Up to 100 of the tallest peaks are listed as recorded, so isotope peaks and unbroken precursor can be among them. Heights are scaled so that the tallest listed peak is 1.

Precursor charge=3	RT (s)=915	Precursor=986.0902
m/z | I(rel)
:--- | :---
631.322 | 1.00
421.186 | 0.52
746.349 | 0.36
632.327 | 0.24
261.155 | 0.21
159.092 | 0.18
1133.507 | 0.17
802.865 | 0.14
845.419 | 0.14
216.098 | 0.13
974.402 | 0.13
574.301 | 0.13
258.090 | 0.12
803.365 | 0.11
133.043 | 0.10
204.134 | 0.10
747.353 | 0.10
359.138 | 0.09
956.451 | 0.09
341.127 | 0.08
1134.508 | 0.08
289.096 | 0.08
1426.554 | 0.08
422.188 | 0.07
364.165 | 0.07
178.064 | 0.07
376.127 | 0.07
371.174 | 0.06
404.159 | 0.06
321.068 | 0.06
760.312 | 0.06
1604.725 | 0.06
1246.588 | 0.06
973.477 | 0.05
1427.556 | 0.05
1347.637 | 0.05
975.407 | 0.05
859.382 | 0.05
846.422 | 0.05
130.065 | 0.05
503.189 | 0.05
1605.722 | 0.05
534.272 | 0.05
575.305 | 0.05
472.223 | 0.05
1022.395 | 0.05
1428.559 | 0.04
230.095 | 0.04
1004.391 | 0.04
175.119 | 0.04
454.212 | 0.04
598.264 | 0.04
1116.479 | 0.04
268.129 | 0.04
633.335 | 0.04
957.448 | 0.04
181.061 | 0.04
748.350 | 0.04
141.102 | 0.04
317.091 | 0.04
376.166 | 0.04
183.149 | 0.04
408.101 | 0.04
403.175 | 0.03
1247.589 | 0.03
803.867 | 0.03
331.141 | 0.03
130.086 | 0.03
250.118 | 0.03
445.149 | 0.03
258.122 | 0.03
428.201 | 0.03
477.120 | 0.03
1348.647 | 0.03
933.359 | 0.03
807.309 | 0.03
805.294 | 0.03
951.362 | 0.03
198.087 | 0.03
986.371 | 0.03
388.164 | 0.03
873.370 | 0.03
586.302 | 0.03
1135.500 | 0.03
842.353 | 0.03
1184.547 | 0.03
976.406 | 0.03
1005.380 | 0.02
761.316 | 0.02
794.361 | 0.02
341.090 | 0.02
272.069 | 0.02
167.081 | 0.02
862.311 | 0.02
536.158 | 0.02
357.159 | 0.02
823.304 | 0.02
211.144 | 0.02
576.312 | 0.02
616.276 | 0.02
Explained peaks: -
Likeliest peptide: unknown

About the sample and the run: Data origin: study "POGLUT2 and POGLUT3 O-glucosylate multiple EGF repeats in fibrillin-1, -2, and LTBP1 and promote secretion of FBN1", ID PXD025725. This sample is of Homo sapiens origin. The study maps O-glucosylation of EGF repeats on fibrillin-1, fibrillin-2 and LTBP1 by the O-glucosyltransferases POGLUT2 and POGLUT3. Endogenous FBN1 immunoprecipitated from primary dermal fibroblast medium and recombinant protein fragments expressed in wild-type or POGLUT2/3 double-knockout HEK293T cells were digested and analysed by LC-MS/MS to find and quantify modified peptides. The sample: strain: HEK293T; material: recombinant protein purified from conditioned medium; genotype: wild type; protein: FBN1 N-terminal fragment. Enzyme: trypsin. Instrument and fragmentation method: Q Exactive, HCD.